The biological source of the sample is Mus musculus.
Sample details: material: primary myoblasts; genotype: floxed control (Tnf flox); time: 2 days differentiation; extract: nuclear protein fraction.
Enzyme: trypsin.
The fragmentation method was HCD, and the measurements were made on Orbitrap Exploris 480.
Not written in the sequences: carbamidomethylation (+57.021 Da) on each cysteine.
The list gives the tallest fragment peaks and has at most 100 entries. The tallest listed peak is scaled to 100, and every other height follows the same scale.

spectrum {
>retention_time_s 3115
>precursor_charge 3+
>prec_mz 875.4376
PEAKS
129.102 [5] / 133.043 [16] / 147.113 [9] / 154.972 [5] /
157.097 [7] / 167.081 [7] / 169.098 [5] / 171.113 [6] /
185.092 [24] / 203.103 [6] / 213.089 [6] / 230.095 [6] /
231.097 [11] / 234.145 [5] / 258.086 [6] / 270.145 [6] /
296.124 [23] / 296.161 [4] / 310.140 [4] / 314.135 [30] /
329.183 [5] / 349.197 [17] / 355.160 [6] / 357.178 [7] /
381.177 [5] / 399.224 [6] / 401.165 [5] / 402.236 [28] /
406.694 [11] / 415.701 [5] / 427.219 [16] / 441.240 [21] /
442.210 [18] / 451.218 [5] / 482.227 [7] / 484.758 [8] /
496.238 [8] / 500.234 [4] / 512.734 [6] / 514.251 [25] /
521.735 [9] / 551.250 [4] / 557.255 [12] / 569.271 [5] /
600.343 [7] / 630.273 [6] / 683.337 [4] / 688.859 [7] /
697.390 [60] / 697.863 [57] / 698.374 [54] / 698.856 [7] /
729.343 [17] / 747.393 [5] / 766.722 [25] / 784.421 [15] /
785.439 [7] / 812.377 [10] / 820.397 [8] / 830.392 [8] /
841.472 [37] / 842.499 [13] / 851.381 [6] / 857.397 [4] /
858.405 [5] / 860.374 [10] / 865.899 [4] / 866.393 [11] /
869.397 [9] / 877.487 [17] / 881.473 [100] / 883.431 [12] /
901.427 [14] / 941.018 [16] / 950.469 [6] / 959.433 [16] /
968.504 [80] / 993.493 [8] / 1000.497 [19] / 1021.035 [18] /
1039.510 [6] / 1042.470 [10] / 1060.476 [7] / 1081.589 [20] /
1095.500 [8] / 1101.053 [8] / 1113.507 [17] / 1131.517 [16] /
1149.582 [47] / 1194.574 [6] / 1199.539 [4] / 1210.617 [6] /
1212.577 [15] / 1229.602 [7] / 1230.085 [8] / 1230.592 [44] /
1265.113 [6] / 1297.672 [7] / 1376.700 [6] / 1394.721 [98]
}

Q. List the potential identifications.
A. ETPATSSEGVTAVPSEISPSPPTPASK
Match confidence: firm
Other possibilities: n/a

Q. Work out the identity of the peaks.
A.
y1 +K: 147.113
y2 +S: 234.145
y4 +PA: 402.236
y6 +PT: 600.343
y7 +P: 697.390
y7^2+: 349.197
y8 +S: 784.421
y9 +P: 881.473
y9^2+: 441.240
y10 +S: 968.504
y10^2+: 484.758
y11 +I: 1081.589
y12 +E: 1210.617
y13 +S: 1297.672
y14 +P: 1394.721
y14^2+: 697.863
y15^2+ +V: 747.393
b2 +ET: 231.097
b5 +PAT: 500.234
b9: 860.374
b10 +V: 959.433
b11 +T: 1060.476
b12 +A: 1131.517
b13 +V: 1230.592
y1-18: 129.102
y14-18: 1376.700
y14-18^2+: 688.859
b2-18: 213.089
b3-18: 310.140
b4-18: 381.177
b5-18: 482.227
b11-18: 1042.470
b12-18: 1113.507
b13-18: 1212.577
a2: 203.103
int. GV: 157.097
int. PS-18: 167.081
int. PA: 169.098
int. AV: 171.113
int. PS: 185.092
int. TPA: 270.145
int. PSE-18: 296.124
int. PPT: 296.161
int. PSE: 314.135
int. GVTA: 329.183
int. PATS: 357.178
int. PSEI: 427.219
int. PSEIS: 514.251

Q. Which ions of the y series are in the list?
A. y1, y2, y4, y6, y7, y8, y9, y10, y11, y12, y13, y14 and y15.

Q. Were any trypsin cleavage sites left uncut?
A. None were missed.

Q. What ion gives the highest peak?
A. The annotation at m/z 881.473 is y9, which stands for the last 9 residues (PSPPTPASK), charge 1+.